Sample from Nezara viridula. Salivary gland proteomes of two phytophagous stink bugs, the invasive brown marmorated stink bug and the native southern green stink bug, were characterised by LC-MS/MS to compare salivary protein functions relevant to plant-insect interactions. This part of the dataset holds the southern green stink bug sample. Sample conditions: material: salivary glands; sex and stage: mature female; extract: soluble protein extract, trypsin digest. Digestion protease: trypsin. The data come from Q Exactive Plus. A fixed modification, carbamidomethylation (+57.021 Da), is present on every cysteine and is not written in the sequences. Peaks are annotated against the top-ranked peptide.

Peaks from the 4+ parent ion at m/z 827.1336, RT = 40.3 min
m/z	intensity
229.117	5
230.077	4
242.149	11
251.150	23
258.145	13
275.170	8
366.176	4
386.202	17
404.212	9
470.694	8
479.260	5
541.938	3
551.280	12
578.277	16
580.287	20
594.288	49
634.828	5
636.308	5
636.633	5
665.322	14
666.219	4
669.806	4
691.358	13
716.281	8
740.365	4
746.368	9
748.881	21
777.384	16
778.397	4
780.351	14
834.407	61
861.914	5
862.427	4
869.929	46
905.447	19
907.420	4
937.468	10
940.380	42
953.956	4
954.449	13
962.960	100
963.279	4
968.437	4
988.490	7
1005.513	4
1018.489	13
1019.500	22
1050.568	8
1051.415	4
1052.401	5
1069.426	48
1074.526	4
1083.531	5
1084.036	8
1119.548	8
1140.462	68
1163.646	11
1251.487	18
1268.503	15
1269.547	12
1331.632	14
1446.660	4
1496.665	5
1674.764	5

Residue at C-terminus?
Lysine, symbol K.

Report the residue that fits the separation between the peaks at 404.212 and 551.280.
Taking the difference yields 147.068, in agreement with phenylalanine (F), residue mass 147.068.

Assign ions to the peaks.
229.117 is internal ID, 230.077 is internal DN, 242.149 is internal LQ, 251.150 is b2+, 258.145 is y2-NH3+, 275.170 is y2+, 366.176 is b3+, 386.202 is y3-H2O+, 404.212 is y3+, 470.694 is y7++, 479.260 is b4+, 551.280 is y4+, 578.277 is b10++, 580.287 is b16+++, 594.288 is b5+, 634.828 is b11++, 665.322 is y5+, 691.358 is b12++, 740.365 is b13-NH3++, 746.368 is b21+++, 748.881 is b13++, 777.384 is b14++, 780.351 is y6+, 834.407 is b15++, 869.929 is b16++, 905.447 is b17++, 940.380 is y7+, 953.956 is b18-H2O++, 954.449 is b18-NH3++, 962.960 is b18++, 1018.489 is b9+, 1019.500 is b19++, 1051.415 is y8-H2O+, 1052.401 is y8-NH3+, 1069.426 is y8+, 1074.526 is b20-H2O++, 1083.531 is b20++, 1084.036 is b20++ 13C, 1140.462 is y9+, 1251.487 is y10-NH3+, 1268.503 is y10+

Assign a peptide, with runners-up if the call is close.
1. HIDIDPNNVHILDGNAADLQAECDNFEQK: 0.99

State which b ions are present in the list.
b2, b3, b4, b5, b9, b10, b11, b12, b13, b14, b15, b16, b17, b18, b19, b20 and b21.